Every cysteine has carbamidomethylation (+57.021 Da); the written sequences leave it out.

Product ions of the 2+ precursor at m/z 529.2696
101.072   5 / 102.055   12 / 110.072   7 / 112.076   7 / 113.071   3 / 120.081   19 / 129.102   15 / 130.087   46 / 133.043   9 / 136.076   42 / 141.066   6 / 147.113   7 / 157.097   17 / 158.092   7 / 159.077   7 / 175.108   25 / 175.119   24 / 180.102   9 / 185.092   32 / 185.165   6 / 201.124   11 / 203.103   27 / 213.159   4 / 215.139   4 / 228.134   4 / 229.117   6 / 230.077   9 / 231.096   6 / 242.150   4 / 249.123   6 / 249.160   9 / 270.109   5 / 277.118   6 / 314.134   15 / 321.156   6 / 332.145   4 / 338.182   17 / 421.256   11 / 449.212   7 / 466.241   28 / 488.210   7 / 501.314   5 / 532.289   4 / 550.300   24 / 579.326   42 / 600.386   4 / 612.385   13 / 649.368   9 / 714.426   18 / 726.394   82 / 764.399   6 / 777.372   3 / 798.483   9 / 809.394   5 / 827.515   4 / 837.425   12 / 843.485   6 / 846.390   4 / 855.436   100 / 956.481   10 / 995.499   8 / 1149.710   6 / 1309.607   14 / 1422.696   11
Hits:
1) TTEFLQYR (confidence 0.99)
Modifications: none | Calculated monoisotopic mass: 1056.5240 Da | Precursor error: +0.6 ppm | Matched intensity: 60% | Bond coverage: 7 of 7 | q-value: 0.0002 | Protein: Syntaxin, putative (Tb09.211.3920, Q38DB7) | Protein positions: 7-14 | Organism: Trypanosoma brucei | Precursor neutral mass: 1056.525 Da
Explained peaks: imm Q (101.072) | imm E (102.055) | imm F (120.081) | imm Y (136.076) | y1-NH3 (158.092) | a2 (175.108) | y1 (175.119) | b2-H2O (185.092) | b2 (203.103) | int. TE (231.096) | int. LQ (242.150) | int. EF-CO (249.123) | int. EF (277.118) | b3-H2O (314.134) | y2-NH3 (321.156) | b3 (332.145) | y2 (338.182) | y3-NH3 (449.212) | y3 (466.241) | y4 (579.326) | y5 (726.394) | y6-H2O (837.425) | y6 (855.436) | y7 (956.481)

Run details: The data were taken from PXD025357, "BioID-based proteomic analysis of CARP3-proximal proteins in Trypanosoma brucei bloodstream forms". The analysed material came from Trypanosoma brucei. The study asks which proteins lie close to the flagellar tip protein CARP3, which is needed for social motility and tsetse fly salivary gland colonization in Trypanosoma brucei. Conditions of this sample: material: cells; time: bloodstream form. The enzyme used for digestion was trypsin. Data acquired on Q Exactive. The peak lists were processed by MaxQuant, which moves fragments of known charge to their 1+ m/z.